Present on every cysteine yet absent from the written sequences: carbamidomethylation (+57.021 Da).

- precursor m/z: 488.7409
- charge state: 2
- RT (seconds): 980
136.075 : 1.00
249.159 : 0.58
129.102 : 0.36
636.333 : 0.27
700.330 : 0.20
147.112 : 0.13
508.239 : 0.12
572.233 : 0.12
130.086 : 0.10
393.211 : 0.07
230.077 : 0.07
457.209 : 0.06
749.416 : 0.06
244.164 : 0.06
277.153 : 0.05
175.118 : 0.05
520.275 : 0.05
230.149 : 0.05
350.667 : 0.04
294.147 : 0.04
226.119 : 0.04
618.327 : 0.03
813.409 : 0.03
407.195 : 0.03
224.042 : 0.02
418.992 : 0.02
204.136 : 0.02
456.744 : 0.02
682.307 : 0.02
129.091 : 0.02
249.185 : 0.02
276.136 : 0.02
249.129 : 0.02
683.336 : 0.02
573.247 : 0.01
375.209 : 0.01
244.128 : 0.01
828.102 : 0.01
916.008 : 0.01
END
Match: YIKDYM[+15.9949]K (prob. 99%)
Molecular formula: C45H69N9O13S
Calculated mass: 975.4736 Da
Source protein: Translationally-controlled tumor protein (Tpt1, P63028)
Protein positions: 91-97
Species: Mus musculus
Order not shown by the fragments: none
Fragment ions: 129.102 = y1-18, 130.086 = y1-17, 136.075 = immonium Y, 147.112 = y1, 230.149 = y2-64, 244.128 = internal KD, 249.159 = a2, 276.136 = y2-18, 277.153 = b2, 294.147 = y2, 350.667 = y5(2+), 393.211 = y3-64, 456.744 = precursor-64(2+), 457.209 = y3, 508.239 = y4-64, 520.275 = b4, 572.233 = y4, 636.333 = y5-64, 683.336 = b5, 700.330 = y5, 749.416 = y6-64, 813.409 = y6

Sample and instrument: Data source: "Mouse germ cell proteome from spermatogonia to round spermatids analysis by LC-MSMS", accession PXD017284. The material is from Mus musculus. Recorded for this sample: material: male germ cells; fraction: fraction 3. The protein sample was treated with trypsin for digestion. The measurements used Q Exactive HF as the mass spectrometer and HCD for fragmentation.